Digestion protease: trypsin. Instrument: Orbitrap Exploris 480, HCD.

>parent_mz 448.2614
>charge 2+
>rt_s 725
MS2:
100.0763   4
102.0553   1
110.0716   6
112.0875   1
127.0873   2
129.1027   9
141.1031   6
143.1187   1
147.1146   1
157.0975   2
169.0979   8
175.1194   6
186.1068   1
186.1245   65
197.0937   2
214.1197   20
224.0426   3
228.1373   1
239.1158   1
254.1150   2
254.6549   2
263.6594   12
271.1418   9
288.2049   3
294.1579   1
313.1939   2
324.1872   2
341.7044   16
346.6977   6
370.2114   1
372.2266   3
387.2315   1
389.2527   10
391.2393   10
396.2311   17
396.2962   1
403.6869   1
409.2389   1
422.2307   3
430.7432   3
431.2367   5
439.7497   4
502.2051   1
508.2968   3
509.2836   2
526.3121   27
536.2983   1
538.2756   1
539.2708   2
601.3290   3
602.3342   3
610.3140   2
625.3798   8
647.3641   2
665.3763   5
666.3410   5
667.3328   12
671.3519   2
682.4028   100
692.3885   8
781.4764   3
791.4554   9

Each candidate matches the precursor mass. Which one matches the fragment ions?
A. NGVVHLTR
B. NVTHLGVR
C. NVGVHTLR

C, which is NVGVHTLR. Count the b and y ions that match: 10 for A, 6 for B and 14 for C.

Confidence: 99%
Peak identities: [(175.1194, "y1"), (288.2049, "y2"), (389.2527, "y3"), (526.3121, "y4"), (263.6594, "y4++"), (625.3798, "y5"), (313.1939, "y5++"), (682.4028, "y6"), (341.7044, "y6++"), (781.4764, "y7"), (391.2393, "y7++"), (214.1197, "b2"), (271.1418, "b3"), (370.2114, "b4"), (372.2266, "y3-NH3"), (508.2968, "y4-H2O"), (509.2836, "y4-NH3"), (254.6549, "y4-H2O++"), (665.3763, "y6-NH3"), (197.0937, "b2-NH3"), (254.1150, "b3-NH3"), (186.1245, "a2"), (439.7497, "parent-NH3++"), (129.1027, "internal VG-CO"), (157.0975, "internal VG"), (239.1158, "internal HT"), (294.1579, "internal GVH"), (110.0716, "imm(H)"), (112.0875, "imm(R-NH3)")]